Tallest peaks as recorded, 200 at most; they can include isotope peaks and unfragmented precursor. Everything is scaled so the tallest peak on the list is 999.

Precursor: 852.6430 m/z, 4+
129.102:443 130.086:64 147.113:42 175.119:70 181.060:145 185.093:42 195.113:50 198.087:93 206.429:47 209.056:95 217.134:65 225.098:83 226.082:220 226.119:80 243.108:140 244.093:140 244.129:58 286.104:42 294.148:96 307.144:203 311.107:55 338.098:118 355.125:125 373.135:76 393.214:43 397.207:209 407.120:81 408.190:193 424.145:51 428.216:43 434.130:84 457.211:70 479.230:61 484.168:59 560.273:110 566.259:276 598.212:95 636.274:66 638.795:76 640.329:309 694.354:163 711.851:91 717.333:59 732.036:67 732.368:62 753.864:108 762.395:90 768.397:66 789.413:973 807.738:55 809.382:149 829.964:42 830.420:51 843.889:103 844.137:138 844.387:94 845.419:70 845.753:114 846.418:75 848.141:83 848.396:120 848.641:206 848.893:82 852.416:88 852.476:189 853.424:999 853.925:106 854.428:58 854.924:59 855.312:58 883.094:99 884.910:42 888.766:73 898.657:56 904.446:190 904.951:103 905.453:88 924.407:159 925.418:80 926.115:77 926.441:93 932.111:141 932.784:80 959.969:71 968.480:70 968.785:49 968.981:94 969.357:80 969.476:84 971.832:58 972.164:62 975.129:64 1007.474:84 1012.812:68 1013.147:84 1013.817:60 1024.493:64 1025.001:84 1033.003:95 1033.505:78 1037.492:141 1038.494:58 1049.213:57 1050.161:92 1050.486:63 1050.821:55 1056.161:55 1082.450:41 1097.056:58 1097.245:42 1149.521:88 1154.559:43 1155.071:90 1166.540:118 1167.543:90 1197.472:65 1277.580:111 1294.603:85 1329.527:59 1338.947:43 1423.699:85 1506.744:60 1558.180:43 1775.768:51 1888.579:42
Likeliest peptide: QNENEEENLDKEQTGNLKQELDDKSATC(cam)K [0.99]
Mods: carbamidomethylation on C28
Monoisotopic mass: 3406.5431 Da
Mass error: -0.0 ppm
Intensity explained: 44%
Bonds covered: 22 of 28
Stretches of unproven order: Q1-N2, N4-E6, E7-N8, T14-N16
Assigned peaks:
m/z 129.102: y1-H2O
m/z 566.259: y5
m/z 226.082: b2-NH3
m/z 848.641: parent-NH3 4+ isotope
m/z 307.144: y2
m/z 408.190: y3
m/z 904.446: y16 2+
m/z 694.354: y6
m/z 924.407: y8
m/z 809.382: y7
m/z 1037.492: y9
m/z 243.108: b2
m/z 355.125: b3-NH3
m/z 848.396: parent-NH3 4+
m/z 1166.540: y10
m/z 1277.580: y11-NH3
m/z 904.951: y16 2+ isotope
m/z 1033.003: y18 2+
m/z 598.212: b5-NH3
m/z 968.981: y17 2+ isotope
m/z 711.851: y12 2+
m/z 1167.543: y10 isotope
m/z 1155.071: y20 2+ isotope
m/z 1149.521: y10-NH3
m/z 905.453: y16 2+ 2nd isotope
m/z 1294.603: y11
m/z 969.476: y17 2+ 2nd isotope
m/z 1013.147: y26 3+ isotope
m/z 1025.001: y18-NH3 2+ isotope
m/z 848.141: parent-H2O 4+
m/z 225.098: b2-H2O
m/z 848.893: parent-NH3 4+ 2nd isotope
m/z 925.418: y8 isotope
m/z 969.357: b8-H2O
m/z 1033.505: y18 2+ isotope
m/z 373.135: int ENE
m/z 638.795: y11-H2O 2+
m/z 888.766: y23 3+
m/z 959.969: y17-NH3 2+
m/z 968.480: y17 2+
m/z 845.419: y15-NH3 2+
m/z 1012.812: y26 3+
m/z 768.397: y13 2+
m/z 1197.472: b10-H2O
m/z 1024.493: y18-NH3 2+
m/z 130.086: y1-NH3
m/z 479.230: y4
m/z 1097.056: y19 2+
m/z 855.312: b7-H2O
m/z 1038.494: y9 isotope
m/z 807.738: y21 3+
m/z 1154.559: y20 2+
m/z 147.113: y1
m/z 1082.450: b9-H2O

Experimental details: The sample analysed here came from Homo sapiens. The sample: clinical group: histologically normal; time: fetal; material: ovary; extract: basic reversed-phase peptide fractionation; method: basic reversed-phase fractionation, LTQ Orbitrap Elite; fraction: 10. The peptides result from digestion with trypsin. The method of fragmentation was HCD.